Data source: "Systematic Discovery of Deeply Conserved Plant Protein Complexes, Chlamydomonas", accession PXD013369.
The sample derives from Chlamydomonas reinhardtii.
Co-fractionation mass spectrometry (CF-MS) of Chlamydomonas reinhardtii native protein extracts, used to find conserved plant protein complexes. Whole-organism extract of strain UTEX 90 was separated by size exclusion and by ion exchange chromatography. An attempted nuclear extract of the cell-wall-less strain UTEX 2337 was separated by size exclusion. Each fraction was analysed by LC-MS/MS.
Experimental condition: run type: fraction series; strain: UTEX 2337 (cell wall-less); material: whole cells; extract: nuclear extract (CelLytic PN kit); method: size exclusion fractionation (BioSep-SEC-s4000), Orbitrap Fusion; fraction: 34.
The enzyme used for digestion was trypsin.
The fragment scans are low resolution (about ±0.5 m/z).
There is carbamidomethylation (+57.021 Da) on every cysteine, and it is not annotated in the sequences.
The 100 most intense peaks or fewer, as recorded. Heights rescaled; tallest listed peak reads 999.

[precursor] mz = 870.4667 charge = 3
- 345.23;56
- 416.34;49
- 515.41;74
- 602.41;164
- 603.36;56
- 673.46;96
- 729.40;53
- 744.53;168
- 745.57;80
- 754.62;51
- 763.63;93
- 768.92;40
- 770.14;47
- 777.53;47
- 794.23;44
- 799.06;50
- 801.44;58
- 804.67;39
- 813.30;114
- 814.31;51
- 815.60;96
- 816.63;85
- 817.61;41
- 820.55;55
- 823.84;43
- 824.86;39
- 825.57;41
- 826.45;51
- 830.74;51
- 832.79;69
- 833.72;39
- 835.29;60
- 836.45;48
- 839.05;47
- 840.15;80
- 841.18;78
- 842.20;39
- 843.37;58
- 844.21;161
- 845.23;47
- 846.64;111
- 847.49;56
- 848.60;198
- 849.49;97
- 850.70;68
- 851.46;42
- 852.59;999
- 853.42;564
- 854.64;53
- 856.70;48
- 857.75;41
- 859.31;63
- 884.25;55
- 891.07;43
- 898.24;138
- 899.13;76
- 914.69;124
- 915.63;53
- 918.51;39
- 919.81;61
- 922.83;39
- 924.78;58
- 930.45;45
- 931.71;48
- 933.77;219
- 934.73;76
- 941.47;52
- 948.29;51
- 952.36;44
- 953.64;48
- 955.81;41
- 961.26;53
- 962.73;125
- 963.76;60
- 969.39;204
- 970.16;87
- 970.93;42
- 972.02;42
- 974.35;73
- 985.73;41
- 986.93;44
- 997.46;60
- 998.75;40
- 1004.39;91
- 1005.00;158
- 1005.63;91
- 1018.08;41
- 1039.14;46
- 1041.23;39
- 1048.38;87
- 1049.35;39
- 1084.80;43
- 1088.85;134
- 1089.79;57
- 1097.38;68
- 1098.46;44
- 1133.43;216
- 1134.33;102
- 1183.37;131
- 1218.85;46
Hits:
- EGRPTGTASDVAVAAAAVAVAAASVAVAR (99%)
Elemental formula: C110H189N35O38
Calculated mass: 2608.3933 Da
Mass error: -5.7 ppm
Matched intensity: 31%
Bond coverage: 10 of 28
From protein: Xrn1 N-terminal domain-containing protein (CHLRE_03g152100v5, A0A2K3DVR7)
Residues: 857-885
Protein's organism: Chlamydomonas reinhardtii
Measured neutral mass: 2608.378 Da
Marked peaks: y3 at 345.23, y4 at 416.34, y5 at 515.41, y6 at 602.41, y7 at 673.46, y8 at 744.53, y9 at 815.60, y10 at 914.69, y11 at 985.73, y12 at 1084.80, b17 2+ at 763.63, b18 2+ at 813.30, b19 2+ at 848.60, b20 2+ at 898.24, b21 2+ at 933.77, b22 2+ at 969.39, b23 2+ at 1005.00, b24 2+ at 1048.38, b26 2+ at 1133.43, b25-H2O 2+ at 1088.85, y6 13C at 603.36, y8 13C at 745.57, y10 13C at 915.63